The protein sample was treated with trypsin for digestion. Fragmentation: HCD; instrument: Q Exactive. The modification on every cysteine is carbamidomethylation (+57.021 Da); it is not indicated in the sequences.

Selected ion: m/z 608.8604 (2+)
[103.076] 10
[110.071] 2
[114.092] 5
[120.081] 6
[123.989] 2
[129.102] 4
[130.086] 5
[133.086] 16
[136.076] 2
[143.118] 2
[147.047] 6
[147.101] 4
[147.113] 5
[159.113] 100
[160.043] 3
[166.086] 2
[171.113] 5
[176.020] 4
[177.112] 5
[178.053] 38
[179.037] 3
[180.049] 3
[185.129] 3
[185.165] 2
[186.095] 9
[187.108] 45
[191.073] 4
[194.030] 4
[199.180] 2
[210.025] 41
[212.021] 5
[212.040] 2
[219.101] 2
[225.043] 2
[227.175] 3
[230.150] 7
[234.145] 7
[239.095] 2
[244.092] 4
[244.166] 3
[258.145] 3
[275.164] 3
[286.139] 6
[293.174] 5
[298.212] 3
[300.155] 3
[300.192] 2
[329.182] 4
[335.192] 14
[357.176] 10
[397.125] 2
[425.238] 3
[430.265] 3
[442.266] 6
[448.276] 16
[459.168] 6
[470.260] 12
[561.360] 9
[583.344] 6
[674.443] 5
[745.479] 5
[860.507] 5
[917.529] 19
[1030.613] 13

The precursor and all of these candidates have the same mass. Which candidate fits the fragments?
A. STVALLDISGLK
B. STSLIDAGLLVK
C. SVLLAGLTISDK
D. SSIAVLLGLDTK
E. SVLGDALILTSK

Selected: E, SVLGDALILTSK.

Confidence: high, 99%
Assignments: y1-H2O at 129.102, y1-NH3 at 130.086, int. LG-CO at 143.118, y1 at 147.113, a2 at 159.113, int. LG at 171.113, int. AL at 185.129, b2 at 187.108, int. LI-CO at 199.180, int. LI at 227.175, y2 at 234.145, int. GDA at 244.092, int. LGD at 286.139, int. ALI at 298.212, int. DAL at 300.155, b3 at 300.192, y3 at 335.192, int. LGDA at 357.176, y4-H2O at 430.265, y4 at 448.276, y5 at 561.360, y6 at 674.443, y7 at 745.479, y8 at 860.507, y9 at 917.529, y10 at 1030.613